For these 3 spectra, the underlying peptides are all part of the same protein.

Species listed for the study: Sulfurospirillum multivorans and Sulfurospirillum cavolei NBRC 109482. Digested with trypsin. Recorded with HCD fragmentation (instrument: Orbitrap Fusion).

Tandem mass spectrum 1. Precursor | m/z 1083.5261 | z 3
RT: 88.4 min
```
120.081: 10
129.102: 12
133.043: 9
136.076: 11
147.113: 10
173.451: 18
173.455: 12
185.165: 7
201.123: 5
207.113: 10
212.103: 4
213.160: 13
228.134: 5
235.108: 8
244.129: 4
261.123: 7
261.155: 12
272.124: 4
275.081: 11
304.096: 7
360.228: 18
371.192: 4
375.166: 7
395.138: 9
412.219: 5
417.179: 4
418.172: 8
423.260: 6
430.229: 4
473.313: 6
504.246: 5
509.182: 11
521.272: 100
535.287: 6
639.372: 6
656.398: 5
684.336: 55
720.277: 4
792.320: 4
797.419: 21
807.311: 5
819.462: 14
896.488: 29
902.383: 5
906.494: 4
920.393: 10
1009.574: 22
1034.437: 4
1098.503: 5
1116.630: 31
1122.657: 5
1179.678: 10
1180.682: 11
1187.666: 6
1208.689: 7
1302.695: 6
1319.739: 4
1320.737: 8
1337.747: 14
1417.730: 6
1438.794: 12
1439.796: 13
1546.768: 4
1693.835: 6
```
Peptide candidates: {"SFC[Carbamidomethyl]NPNSINSSSLMGDVTGTGLIVIYPYNK": 0.99}
Assigned peaks:
m/z 120.081: F immonium
m/z 129.102: y1-18
m/z 133.043: C(cam) immonium
m/z 136.076: Y immonium
m/z 147.113: y1
m/z 185.165: internal-IV-28
m/z 201.123: internal-SI
m/z 207.113: a2
m/z 212.103: internal-NP
m/z 213.160: internal-IV
m/z 228.134: internal-IN
m/z 235.108: b2
m/z 244.129: y2-17
m/z 261.123: internal-YP
m/z 261.155: y2
m/z 272.124: internal-GDV
m/z 275.081: internal-C[Carbamidomethyl]N
m/z 304.096: internal-MGD
m/z 375.166: internal-PYN
m/z 395.138: b3
m/z 412.219: internal-PNSI
m/z 417.179: internal-LMGD
m/z 504.246: y4-17
m/z 509.182: b4
m/z 521.272: y4
m/z 684.336: y5
m/z 720.277: b6
m/z 797.419: y6
m/z 807.311: b7
m/z 896.488: y7
m/z 902.383: b8-18
m/z 920.393: b8
m/z 1009.574: y8
m/z 1034.437: b9
m/z 1122.657: y9
m/z 1179.678: y10
m/z 1180.682: y10 13C
m/z 1319.739: y12-18
m/z 1337.747: y12
m/z 1438.794: y13
m/z 1439.796: y13 13C

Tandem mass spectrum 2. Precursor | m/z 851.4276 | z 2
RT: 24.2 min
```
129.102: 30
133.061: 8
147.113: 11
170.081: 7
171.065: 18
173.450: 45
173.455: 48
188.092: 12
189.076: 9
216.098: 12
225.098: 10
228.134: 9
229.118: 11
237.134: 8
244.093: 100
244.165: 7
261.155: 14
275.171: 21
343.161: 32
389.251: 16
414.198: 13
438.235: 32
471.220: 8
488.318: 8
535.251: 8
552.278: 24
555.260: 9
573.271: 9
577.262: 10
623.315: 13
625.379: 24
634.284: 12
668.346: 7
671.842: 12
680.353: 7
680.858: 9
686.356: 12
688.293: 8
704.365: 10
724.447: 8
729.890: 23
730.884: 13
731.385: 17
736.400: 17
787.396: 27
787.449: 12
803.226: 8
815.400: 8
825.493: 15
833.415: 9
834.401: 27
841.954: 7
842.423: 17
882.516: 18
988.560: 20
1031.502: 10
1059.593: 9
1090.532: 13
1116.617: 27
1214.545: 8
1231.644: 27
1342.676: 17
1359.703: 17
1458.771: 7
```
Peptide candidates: {"DQVQDGAYTVHVKNK": 0.90}
Assigned peaks:
m/z 129.102: y1-18
m/z 147.113: y1
m/z 216.098: a2
m/z 228.134: internal-QV
m/z 237.134: internal-VH
m/z 244.093: b2
m/z 261.155: y2
m/z 343.161: b3
m/z 389.251: y3
m/z 471.220: b4
m/z 488.318: y4
m/z 625.379: y5
m/z 671.842: y12-17^2
m/z 680.353: y12^2
m/z 680.858: y12^2 13C
m/z 724.447: y6
m/z 729.890: y13^2
m/z 825.493: y7
m/z 842.423: precursor-18^2
m/z 988.560: y8
m/z 1059.593: y9
m/z 1116.617: y10
m/z 1214.545: b11
m/z 1231.644: y11
m/z 1342.676: y12-17
m/z 1359.703: y12
m/z 1458.771: y13

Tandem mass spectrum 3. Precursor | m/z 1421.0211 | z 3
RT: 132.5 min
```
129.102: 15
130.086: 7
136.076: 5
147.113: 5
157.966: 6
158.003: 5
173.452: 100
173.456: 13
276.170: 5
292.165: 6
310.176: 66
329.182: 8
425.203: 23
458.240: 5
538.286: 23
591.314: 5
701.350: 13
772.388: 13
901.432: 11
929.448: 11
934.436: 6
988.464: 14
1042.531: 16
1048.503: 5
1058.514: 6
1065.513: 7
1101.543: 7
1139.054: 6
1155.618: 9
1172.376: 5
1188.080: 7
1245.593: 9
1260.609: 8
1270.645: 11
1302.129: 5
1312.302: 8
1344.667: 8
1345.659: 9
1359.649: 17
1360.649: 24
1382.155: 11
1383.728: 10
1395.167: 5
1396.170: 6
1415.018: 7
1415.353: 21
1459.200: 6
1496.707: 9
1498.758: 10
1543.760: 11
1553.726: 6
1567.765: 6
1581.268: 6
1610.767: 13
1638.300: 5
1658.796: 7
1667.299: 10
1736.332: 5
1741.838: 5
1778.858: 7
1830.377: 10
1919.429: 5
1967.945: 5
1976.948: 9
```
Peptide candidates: {"AGVTFQTSHLLDIDNEGSVFKDDLDAQGSVLSEAYLDYK": 0.99}
Assigned peaks:
m/z 129.102: y1-18
m/z 130.086: y1-17
m/z 136.076: Y immonium
m/z 147.113: y1
m/z 276.170: internal-FK
m/z 292.165: y2-18
m/z 310.176: y2
m/z 329.182: b4
m/z 425.203: y3
m/z 458.240: b5-18
m/z 538.286: y4
m/z 701.350: y5
m/z 772.388: y6
m/z 901.432: y7
m/z 929.448: b9
m/z 934.436: b18-18^2
m/z 988.464: y8
m/z 1042.531: b10
m/z 1065.513: y19^2
m/z 1101.543: y9
m/z 1139.054: y20^2
m/z 1155.618: b11
m/z 1188.080: b22^2
m/z 1245.593: b23^2
m/z 1260.609: y23^2
m/z 1270.645: b12
m/z 1302.129: b24^2
m/z 1344.667: y12
m/z 1345.659: y12 13C
m/z 1359.649: b25^2
m/z 1382.155: y25^2
m/z 1383.728: b13
m/z 1395.167: b26^2
m/z 1415.018: precursor-18^3
m/z 1415.353: precursor-17^3
m/z 1459.200: b27^2
m/z 1498.758: b14
m/z 1543.760: y14
m/z 1553.726: y28^2
m/z 1658.796: y15
m/z 1736.332: b33-18^2
m/z 1741.838: b16
m/z 1778.858: y32^2
m/z 1967.945: b19-17

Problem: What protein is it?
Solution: Porin (SMUL_3013, A0AA86DZD5, Sulfurospirillum multivorans).

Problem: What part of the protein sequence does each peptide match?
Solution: AGVTFQTSHLLDIDNEGSVFKDDLDAQGSVLSEAYLDYK (74-112), DQVQDGAYTVHVKNK (190-204), SFCNPNSINSSSLMGDVTGTGLIVIYPYNK (345-374).

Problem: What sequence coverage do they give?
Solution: 20% coverage, from 84 of 416 residues.